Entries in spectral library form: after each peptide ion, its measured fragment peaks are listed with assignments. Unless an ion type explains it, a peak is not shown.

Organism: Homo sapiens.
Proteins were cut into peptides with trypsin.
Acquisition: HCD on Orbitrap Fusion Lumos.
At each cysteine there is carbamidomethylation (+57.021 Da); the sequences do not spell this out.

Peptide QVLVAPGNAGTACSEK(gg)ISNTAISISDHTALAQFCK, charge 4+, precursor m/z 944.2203
1088.522/1.000 "y30^3"
939.970/0.373 "parent-NH3^4"
1112.200/0.345 "y31^3"
200.139/0.336 "a2"
341.219/0.321 "b3"
228.134/0.298 "b2"
940.218/0.270 "parent-NH3^4 iso1"
423.263/0.266 "b4-NH3"
982.982/0.240 "y18^2 iso1"
1478.714/0.185 "y13 iso1"
1477.709/0.178 "y13"
324.193/0.173 "b3-NH3"
1277.588/0.149 "y11"
982.481/0.139 "y18^2"
1039.023/0.136 "y19^2"
1160.095/0.123 "y20^2"
493.313/0.103 "b5-H2O"
511.323/0.102 "b5"
795.905/0.100 "y14^2"
938.471/0.100 "y8"
323.207/0.095 "b3-H2O"
1075.533/0.079 "y9"
213.159/0.078 "internal VL"
1590.789/0.078 "y14"
1056.177/0.076 "y29^3"
837.430/0.073 "y7"
582.269/0.071 "y4"
739.367/0.068 "y13^2"
1348.126/0.066 "y23^2"
269.124/0.065 "internal PGN"
1462.705/0.064 "y26^2"
831.422/0.064 "y15^2"
210.124/0.061 "b2-H2O"
930.458/0.060 "y17-NH3^2"
422.278/0.059 "b4-H2O"
Match probability: 0.99

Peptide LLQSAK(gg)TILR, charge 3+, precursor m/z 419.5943
502.336/1.000 "y4"
199.180/0.806 "a2"
175.118/0.662 "y1"
288.202/0.536 "y2"
506.800/0.528 "y8-H2O^2"
902.536/0.361 "y7"
401.286/0.250 "y3"
Match probability: 0.99